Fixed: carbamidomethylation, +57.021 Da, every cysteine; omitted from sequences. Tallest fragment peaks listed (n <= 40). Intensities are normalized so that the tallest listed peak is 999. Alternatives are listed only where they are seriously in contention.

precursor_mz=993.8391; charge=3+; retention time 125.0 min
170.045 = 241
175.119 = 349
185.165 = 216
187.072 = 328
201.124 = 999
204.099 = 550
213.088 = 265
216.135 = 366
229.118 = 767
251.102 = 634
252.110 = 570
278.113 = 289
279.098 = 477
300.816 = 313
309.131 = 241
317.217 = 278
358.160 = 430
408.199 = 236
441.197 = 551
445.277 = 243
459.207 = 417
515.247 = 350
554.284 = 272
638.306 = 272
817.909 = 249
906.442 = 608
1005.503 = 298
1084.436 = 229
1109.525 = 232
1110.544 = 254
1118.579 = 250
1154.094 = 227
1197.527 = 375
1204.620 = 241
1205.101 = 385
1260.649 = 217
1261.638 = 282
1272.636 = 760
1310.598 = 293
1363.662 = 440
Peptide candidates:
- DLETLTAQIQNANGHLEQTDTQIQGLK (strong)
Modified residues: none
Chemical formula: C125H207N37O47
Monoisotopic mass: 2978.4945 Da
Precursor mass error: +0.3 ppm
Intensity explained: 34%
Backbone bonds with an ion: 9 of 26
From protein: C-type lectin domain family 4 member F (Clec4f, P10716)
Order not fixed by the main ion series: D1-L2, Q8-L16, E17-I23, G25-K27
Fragment assignments:
201.124	a2
229.118	b2
441.197	b4-H2O
358.160	b3
459.207	b4
317.217	y3
554.284	b5-H2O
1118.579	y20++
445.277	y4
309.131	internal-NGH
1204.620	y22++
1154.094	y21++
1260.649	y11

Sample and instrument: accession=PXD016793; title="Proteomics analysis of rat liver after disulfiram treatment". Biological source: Rattus norvegicus. Experimental condition: strain: Sprague-Dawley; material: liver; treatment: disulfiram; dose: 100 mg/kg body weight; medium: standard diet; time: 12 weeks. Protein digestion was performed with trypsin. Fragmentation: HCD; instrument: Q Exactive.